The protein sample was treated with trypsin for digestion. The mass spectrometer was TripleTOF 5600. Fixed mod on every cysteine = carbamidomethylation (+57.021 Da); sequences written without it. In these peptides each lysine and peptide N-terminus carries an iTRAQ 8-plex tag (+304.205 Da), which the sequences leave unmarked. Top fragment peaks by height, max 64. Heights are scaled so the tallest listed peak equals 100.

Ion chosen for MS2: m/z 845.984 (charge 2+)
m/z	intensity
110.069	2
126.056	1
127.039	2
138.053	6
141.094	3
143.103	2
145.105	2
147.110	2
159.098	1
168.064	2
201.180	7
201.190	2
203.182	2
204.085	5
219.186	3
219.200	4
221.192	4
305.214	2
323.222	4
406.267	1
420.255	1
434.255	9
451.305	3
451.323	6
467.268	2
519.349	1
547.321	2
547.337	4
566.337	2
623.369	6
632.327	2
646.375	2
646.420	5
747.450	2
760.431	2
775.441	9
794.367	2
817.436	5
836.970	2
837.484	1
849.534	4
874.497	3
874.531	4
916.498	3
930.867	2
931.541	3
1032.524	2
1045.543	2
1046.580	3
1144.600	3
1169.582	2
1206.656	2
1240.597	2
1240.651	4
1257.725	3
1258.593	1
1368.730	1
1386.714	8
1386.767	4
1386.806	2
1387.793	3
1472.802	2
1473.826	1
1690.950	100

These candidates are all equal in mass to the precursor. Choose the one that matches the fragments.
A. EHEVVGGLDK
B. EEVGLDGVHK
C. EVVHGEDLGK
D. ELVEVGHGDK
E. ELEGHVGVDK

Option: D; peptide: ELVEVGHGDK. Matches among the b and y ions: 5 for A, 4 for B, 4 for C, 15 for D and 6 for E.

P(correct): 0.99
Ion assignments:
451.323: y1
566.337: y2
623.369: y3
760.431: y4
817.436: y5
916.498: y6
1045.543: y7
1257.725: y9
434.255: b1
547.337: b2
646.420: b3
775.441: b4
874.531: b5
931.541: b6
1240.651: b9
406.267: a1
519.349: a2
836.970: precursor-H2O^2+
837.484: precursor-NH3^2+
1690.950: precursor
110.069: Imm-H
305.214: cleaved tag